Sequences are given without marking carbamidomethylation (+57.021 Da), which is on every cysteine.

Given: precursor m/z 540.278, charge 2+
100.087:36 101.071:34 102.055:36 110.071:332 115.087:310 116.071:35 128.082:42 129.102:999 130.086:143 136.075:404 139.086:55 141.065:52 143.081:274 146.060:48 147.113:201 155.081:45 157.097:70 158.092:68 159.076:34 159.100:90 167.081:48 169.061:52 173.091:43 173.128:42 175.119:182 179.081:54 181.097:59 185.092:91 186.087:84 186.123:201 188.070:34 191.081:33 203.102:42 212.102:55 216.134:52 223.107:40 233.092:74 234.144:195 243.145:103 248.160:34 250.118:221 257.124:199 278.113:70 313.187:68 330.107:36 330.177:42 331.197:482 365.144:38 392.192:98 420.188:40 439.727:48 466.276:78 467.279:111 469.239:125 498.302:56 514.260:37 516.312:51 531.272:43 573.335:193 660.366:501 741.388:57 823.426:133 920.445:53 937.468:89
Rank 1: AANYSGGKPSK
Certainty: near certain
Calculated monoisotopic mass: 1078.5407 Da | Intensity explained: 75% | Backbone bonds with an ion: 8 of 10 | Measured neutral mass: 1078.541 Da | Order not shown by the fragments: G7-K8
Assignments:
129.10: y1-H2O
660.37: y7
331.20: y3
136.08: Y immonium
115.09: a2
143.08: b2
250.12: NY-CO internal
147.11: y1
186.12: GK internal
257.12: b3
234.14: y2
573.34: y6
130.09: y1-NH3
823.43: y8
469.24: y9(2+)
243.15: GGK internal
392.19: a4
185.09: PS internal
937.47: y9
186.09: AN internal
278.11: NY internal
157.10: PS-CO internal
313.19: y3-H2O
158.09: AN-CO internal
498.30: y5-H2O
920.45: y9-NH3
216.13: y2-H2O
516.31: y5
167.08: PS-H2O internal
531.27: p-H2O(2+)
330.18: SGGK internal
420.19: b4
365.14: NYS internal

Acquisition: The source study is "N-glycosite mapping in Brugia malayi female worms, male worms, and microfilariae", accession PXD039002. Sampled organism(s): Brugia malayi. Experimental condition: material: microfilariae; time: microfilariae; treatment: PNGase F deglycosylation in 18O water; extract: total tryptic peptides (no enrichment). Proteins were proteolysed with trypsin. The peptide ions were fragmented by HCD; the mass spectrometer was Q Exactive.